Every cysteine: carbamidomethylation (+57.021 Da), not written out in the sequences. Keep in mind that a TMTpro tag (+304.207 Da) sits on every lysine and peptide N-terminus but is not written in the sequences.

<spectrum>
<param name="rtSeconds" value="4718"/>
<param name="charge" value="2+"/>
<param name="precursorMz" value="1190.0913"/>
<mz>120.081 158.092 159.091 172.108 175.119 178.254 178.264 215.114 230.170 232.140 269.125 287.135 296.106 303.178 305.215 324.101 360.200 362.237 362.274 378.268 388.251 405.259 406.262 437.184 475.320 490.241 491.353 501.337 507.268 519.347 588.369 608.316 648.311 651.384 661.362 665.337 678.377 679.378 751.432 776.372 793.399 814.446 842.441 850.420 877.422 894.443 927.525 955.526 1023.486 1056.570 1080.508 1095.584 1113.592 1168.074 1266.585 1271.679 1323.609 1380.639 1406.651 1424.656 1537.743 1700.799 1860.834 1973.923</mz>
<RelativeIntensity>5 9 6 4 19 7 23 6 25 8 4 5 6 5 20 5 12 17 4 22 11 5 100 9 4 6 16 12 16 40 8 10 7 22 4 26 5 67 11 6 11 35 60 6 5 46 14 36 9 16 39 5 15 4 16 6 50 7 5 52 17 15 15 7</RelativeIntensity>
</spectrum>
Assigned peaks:
175.119  y1 +R
232.140  y2 +G
303.178  y3 +A
360.200  y4 +G
507.268  y5 +F
608.316  y6 +T
665.337  y7 +G
793.399  y8 +Q
894.443  y9 +T
1023.486  y10 +E
1080.508  y11 +G
1266.585  y12 +W
1323.609  y13 +G
1424.656  y14 +T
1537.743  y15 +I
1700.799  y16 +Y
1860.834  y17 +C
1973.923  y18 +I
406.262  b1 +T
519.347  b2 +I
679.378  b3 +C
842.441  b4 +Y
955.526  b5 +I
1056.570  b6 +T
1113.592  b7 +G
158.092  y1-NH3
215.114  y2-NH3
490.241  y5-NH3
648.311  y7-NH3
776.372  y8-NH3
877.422  y9-NH3
1406.651  y14-H2O
501.337  b2-H2O
661.362  b3-H2O
1095.584  b7-H2O
378.268  a1
491.353  a2
651.384  a3
814.446  a4
927.525  a5
269.125  internal TQG-H2O
287.135  internal TQG
296.106  internal CY-CO
324.101  internal CY
437.184  internal ICY
120.081  immonium F
159.091  immonium W
305.215  cleaved tag
Top candidate: TICYITGWGETQGTFGAGR, probability 99%
Mods: only the fixed ones
Chemical formula: C99[13C]7H160N26[15N]2O32S
Precursor mass error: +1.3 ppm
Share of listed intensity explained: 87%
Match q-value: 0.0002
From protein: Plasminogen (Plg, P20918)
Protein positions: 699-717
Taxon: Mus musculus
Precursor neutral mass: 2378.168 Da

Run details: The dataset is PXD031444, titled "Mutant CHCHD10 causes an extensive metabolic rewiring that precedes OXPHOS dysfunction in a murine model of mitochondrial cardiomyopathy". This one is from Mus musculus. Recorded for this sample: material: heart. The sample was digested using trypsin. Instrument = Orbitrap Fusion Lumos; fragmentation = HCD.